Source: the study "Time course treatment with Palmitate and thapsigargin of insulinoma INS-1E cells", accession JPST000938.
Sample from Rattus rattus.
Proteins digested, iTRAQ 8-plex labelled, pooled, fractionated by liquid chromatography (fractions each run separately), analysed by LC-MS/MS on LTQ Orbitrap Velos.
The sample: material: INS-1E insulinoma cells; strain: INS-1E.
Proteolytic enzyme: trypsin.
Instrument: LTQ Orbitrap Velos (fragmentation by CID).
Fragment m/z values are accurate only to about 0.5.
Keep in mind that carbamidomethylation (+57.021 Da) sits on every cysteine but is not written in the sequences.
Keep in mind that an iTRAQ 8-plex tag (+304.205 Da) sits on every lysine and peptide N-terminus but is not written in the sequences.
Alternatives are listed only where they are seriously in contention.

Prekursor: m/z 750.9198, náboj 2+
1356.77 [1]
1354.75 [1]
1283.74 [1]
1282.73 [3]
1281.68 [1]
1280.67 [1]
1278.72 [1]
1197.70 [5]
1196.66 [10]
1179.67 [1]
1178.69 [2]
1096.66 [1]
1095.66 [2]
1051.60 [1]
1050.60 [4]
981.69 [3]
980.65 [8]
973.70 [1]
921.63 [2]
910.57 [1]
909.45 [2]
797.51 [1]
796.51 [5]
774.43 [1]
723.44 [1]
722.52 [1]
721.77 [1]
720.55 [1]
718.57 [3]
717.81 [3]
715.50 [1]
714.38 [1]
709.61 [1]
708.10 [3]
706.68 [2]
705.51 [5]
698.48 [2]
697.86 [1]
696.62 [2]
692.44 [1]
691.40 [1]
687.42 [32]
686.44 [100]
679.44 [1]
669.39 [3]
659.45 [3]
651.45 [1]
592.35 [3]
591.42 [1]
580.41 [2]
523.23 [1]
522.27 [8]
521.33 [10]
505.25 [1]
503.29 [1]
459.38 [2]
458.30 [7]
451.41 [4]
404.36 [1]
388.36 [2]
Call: TDAISEEK
Est. probability: 0.99
Elemental formula: C50[13C]14H109N15[15N]2O23
Calculated mass: 1499.8293 Da
Backbone bonds with an ion: 6 of 7
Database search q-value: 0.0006
Neutral mass: 1499.825 Da
Stretches of unproven order: S5-E6
Peak labels:
1356.77 [1] <unassigned>
1354.75 [1] <unassigned>
1283.74 [1] <unassigned>
1282.73 [3] <unassigned>
1281.68 [1] <unassigned>
1280.67 [1] <unassigned>
1278.72 [1] <unassigned>
1197.70 [5] <unassigned>
1196.66 [10] <unassigned>
1179.67 [1] <unassigned>
1178.69 [2] <unassigned>
1096.66 [1] <y(7) 13C>
1095.66 [2] <y(7)>
1051.60 [1] <b(7) 13C>
1050.60 [4] <b(7)>
981.69 [3] <y(6) 13C>
980.65 [8] <y(6)>
973.70 [1] <unassigned>
921.63 [2] <unassigned>
910.57 [1] <y(5) 13C>
909.45 [2] <y(5)>
797.51 [1] <y(4) 13C>
796.51 [5] <y(4)>
774.43 [1] <unassigned>
723.44 [1] <unassigned>
722.52 [1] <unassigned>
721.77 [1] <unassigned>
720.55 [1] <unassigned>
718.57 [3] <unassigned>
717.81 [3] <unassigned>
715.50 [1] <unassigned>
714.38 [1] <unassigned>
709.61 [1] <unassigned>
708.10 [3] <unassigned>
706.68 [2] <b(4) 13C>
705.51 [5] <b(4)>
698.48 [2] <unassigned>
697.86 [1] <unassigned>
696.62 [2] <unassigned>
692.44 [1] <unassigned>
691.40 [1] <unassigned>
687.42 [32] <unassigned>
686.44 [100] <unassigned>
679.44 [1] <unassigned>
669.39 [3] <unassigned>
659.45 [3] <unassigned>
651.45 [1] <unassigned>
592.35 [3] <b(3)>
591.42 [1] <unassigned>
580.41 [2] <y(2)>
523.23 [1] <unassigned>
522.27 [8] <unassigned>
521.33 [10] <b(2)>
505.25 [1] <unassigned>
503.29 [1] <unassigned>
459.38 [2] <unassigned>
458.30 [7] <unassigned>
451.41 [4] <y(1)>
404.36 [1] <unassigned>
388.36 [2] <unassigned>